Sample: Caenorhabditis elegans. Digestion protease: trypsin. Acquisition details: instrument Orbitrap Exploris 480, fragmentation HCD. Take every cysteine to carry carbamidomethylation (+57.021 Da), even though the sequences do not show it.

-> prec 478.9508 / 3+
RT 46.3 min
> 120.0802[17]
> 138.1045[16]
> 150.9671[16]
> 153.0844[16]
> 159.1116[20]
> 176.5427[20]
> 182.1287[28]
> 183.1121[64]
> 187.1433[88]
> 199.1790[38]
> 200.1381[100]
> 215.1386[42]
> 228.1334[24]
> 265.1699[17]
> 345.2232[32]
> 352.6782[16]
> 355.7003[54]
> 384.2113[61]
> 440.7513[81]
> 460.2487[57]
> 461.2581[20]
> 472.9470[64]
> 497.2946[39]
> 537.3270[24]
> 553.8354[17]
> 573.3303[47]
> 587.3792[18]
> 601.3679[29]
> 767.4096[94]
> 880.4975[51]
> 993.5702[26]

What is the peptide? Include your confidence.
- QVTIIIGHLDGLR [0.99]

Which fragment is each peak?
187.1433 = int. TI-CO; 200.1381 = a2; 215.1386 = int. TI; 228.1334 = b2; 345.2232 = y3; 355.7003 = y6 2+; 384.2113 = y7 2+; 440.7513 = y8 2+; 460.2487 = y4; 472.9470 = precursor-H2O 3+; 497.2946 = y9 2+; 553.8354 = y10 2+; 573.3303 = y5; 767.4096 = y7; 880.4975 = y8; 993.5702 = y9

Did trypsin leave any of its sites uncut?
Zero missed sites.